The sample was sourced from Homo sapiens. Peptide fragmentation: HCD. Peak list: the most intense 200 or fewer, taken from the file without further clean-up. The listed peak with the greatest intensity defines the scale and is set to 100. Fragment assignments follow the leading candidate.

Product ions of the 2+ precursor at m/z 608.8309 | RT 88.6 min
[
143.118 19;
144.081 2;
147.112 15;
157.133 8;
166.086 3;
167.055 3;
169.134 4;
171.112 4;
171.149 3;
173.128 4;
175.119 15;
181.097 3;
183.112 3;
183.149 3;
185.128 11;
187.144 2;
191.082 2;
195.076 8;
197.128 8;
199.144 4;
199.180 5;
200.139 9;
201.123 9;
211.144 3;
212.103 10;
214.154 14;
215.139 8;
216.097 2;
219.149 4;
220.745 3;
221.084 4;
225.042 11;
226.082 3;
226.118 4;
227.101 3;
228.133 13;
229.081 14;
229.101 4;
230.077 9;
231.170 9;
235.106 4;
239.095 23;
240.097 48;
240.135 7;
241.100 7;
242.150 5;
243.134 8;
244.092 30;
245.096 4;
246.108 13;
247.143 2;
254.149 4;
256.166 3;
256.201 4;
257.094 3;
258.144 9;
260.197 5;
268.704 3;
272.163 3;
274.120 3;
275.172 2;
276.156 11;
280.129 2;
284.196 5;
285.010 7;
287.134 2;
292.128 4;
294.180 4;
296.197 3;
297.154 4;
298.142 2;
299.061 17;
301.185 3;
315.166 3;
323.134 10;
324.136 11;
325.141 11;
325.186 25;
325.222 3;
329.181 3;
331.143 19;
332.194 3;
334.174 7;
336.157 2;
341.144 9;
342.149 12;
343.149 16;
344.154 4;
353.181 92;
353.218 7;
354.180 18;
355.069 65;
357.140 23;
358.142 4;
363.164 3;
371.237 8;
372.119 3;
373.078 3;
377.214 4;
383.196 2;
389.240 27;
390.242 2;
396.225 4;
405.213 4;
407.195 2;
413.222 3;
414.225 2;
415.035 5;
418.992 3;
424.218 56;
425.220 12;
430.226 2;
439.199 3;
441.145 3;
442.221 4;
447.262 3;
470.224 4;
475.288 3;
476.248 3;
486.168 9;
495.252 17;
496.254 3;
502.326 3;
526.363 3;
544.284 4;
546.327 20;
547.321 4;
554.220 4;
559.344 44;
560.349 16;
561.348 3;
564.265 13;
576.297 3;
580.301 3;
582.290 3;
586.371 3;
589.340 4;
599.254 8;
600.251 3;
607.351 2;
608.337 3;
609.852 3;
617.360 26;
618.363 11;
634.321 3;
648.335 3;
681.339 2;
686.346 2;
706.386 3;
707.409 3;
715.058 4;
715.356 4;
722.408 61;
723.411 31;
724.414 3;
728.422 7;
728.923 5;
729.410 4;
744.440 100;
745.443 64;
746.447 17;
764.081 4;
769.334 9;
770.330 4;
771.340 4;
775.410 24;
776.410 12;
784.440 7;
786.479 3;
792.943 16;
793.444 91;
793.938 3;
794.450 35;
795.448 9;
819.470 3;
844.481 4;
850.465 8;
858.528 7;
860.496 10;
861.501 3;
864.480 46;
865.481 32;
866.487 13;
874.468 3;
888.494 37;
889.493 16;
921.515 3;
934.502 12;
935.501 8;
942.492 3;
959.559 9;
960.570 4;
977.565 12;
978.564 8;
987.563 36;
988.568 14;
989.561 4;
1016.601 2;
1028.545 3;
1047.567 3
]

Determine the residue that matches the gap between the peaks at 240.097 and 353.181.
That is a gap of 113.084, so it matches leucine or isoleucine (L/I) (residue mass 113.084).

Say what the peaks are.
147.112 y1, 276.156 y2, 389.240 y3, 502.326 y4, 559.344 y5, 722.408 y6, 793.444 y7, 864.480 y8, 977.565 y9, 240.097 b2, 353.181 b3, 424.218 b4, 495.252 b5, 258.144 y2-H2O, 959.559 y9-H2O, 336.157 b3-NH3, 407.195 b4-NH3, 212.103 a2, 325.186 a3, 396.225 a4, 256.166 internal-LAA, 284.196 internal-GIL, 292.128 internal-AYG, 334.174 internal-YGI, 363.164 internal-AAYG, 405.213 internal-AYGI, 447.262 internal-YGIL, 241.100 b2 13C, 390.242 y3 13C, 425.220 b4 13C, 496.254 b5 13C, 560.349 y5 13C, 561.348 y5 13C2, 723.411 y6 13C, 724.414 y6 13C2, 794.450 y7 13C, 795.448 y7 13C2, 865.481 y8 13C, 866.487 y8 13C2, 960.570 y9-H2O 13C, 978.564 y9 13C

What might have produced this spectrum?
[Gln->pyro-Glu]-QQLAAYGILEK
ID confidence: 99%

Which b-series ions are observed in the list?
b2, b3, b4 and b5.